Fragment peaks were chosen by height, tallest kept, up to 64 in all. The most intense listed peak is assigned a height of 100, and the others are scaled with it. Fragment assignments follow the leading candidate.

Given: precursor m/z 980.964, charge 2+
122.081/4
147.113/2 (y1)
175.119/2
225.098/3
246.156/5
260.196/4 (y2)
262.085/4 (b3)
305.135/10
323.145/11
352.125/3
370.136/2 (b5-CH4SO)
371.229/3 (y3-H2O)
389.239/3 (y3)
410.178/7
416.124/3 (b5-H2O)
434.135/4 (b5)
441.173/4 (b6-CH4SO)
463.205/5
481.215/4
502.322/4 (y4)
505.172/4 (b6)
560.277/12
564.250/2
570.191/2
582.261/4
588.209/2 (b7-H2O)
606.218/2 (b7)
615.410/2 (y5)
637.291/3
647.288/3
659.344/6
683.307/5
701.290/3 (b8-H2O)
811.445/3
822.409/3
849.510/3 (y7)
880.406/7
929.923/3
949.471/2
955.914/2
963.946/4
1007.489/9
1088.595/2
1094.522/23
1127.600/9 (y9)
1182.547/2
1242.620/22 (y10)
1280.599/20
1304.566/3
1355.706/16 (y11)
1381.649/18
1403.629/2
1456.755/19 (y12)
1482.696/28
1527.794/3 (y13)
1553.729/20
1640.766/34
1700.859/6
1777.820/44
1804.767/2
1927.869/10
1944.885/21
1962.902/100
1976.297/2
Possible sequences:
* GGM(ox)GDATLDYDYALLELK - secure
Mods: oxidation on M3
Theoretical neutral mass: 1959.9136 Da
Intensity explained: 20%
Backbone bonds with an ion: 12 of 17
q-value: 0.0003
Source protein: Inactive serine protease 35 (PRSS35, Q8N3Z0)
Residues: 266-283
Precursor neutral mass: 1959.913 Da
Stretches of unproven order: G1-M3, G4-D5, Y10-D11, Y12-A13
Apparently also in the isolation window: NAHSATTWSGQYVGGAEAR (2+, m/z 981.96): y1 175.119, y2 246.156, b3 323.145, b4 410.178, b5 481.215, y6 560.277, b6 582.261, y7 659.344, b7 683.307, y8 822.409, y10 1007.489, y11 1094.522, y12 1280.599, b12 1304.566, y13 1381.649, b13 1403.629, y14 1482.696, y15 1553.729, y16 1640.766, y17 1777.820

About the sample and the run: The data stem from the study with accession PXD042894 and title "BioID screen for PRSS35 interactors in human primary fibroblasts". The biological material was derived from Homo sapiens. Experimental condition: strain: primary fibroblasts; material: cells; genotype: doxycycline-inducible PRSS35-BirA-HA; treatment: doxycycline + biotin; dose: 20 ng/ml doxycycline, 50 uM biotin; time: 16 h pre-treatment then 24 h with biotin; extract: streptavidin pull-down of biotinylated proteins. The peptides come from proteins digested with trypsin. Measurements were performed with Q Exactive HF as the instrument.